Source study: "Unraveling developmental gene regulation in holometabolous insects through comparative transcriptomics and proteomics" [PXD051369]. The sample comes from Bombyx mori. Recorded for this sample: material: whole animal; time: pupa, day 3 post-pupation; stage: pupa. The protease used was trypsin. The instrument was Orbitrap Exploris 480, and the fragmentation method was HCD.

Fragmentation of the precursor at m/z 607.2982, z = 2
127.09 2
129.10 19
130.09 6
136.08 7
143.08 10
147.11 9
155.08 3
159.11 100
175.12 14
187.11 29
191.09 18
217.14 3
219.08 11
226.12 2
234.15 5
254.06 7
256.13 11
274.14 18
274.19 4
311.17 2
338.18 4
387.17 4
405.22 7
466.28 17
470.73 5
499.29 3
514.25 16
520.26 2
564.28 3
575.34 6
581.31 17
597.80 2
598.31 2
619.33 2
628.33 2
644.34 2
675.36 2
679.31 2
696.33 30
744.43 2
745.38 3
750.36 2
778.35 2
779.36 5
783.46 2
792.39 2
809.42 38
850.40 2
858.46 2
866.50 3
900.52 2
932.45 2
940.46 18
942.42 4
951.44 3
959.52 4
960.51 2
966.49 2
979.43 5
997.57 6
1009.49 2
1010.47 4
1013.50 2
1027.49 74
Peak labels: y1+ +R 175.12, y2+ +Y 338.18, y3+ +K 466.28, y4+ +D 581.31, y5+ +D 696.33, y6+ +L 809.42, y6++ 405.22, y7+ +M 940.46, y7++ 470.73, y8+ +S 1027.49, y8++ 514.25, b2+ +SV 187.11, b3+ +S 274.14, y4-NH3+ 564.28, y6-NH3+ 792.39, y8-H2O+ 1009.49, y8-NH3+ 1010.47, b3-H2O+ 256.13, b4-H2O+ 387.17, a2+ 159.11, int(SM-CO) 191.09, int(SM) 219.08, immonium Y 136.08
First choice: SVSMLDDKYR [99%]
Modified residues: none
Chemical formula: C51H84N14O18S
Matched intensity: 75%
Cleavages seen: 8 of 9
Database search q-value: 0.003
Protein match: Apolipophorin protein (I, G1UIS8)
Observed mass: 1212.582 Da
Cleavage: one end was not made by the enzyme